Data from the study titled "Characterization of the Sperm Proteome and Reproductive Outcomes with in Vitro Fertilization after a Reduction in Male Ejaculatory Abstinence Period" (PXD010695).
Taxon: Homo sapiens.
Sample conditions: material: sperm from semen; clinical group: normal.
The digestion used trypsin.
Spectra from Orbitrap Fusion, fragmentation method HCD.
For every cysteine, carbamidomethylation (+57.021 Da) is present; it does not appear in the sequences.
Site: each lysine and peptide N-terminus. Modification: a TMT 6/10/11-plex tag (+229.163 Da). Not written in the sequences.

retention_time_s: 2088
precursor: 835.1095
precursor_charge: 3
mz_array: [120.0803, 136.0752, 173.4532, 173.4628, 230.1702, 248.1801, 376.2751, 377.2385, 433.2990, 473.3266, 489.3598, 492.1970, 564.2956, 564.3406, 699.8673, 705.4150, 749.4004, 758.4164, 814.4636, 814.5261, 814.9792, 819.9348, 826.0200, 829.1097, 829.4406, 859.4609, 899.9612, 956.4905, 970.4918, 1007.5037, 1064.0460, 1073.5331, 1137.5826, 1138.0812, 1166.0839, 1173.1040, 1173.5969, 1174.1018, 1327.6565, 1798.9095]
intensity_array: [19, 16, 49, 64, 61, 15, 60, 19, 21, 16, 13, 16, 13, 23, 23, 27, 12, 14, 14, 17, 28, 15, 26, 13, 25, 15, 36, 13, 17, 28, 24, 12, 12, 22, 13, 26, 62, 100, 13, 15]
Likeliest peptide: FLSQPFQVAEVFTGHMGK with a sodium ion in place of a proton (+21.982 Da); the site is not settled - 0.90
Source protein: ATP synthase F(1) complex subunit beta, mitochondrial (ATP5F1B, P06576)
Protein positions: 463-480
What each peak is: 120.0803 Imm-F, 230.1702 cleaved tag, 376.2751 y1, 377.2385 b1, 433.2990 y2, 564.3406 y3, 705.4150 b4, 758.4164 y5, 829.1097 precursor-H2O³⁺, 829.4406 precursor-NH3³⁺, 859.4609 y6, 899.9612 y14²⁺, 970.4918 b15²⁺, 1007.5037 y16²⁺, 1064.0460 y17²⁺, 1327.6565 y10, 1798.9095 y14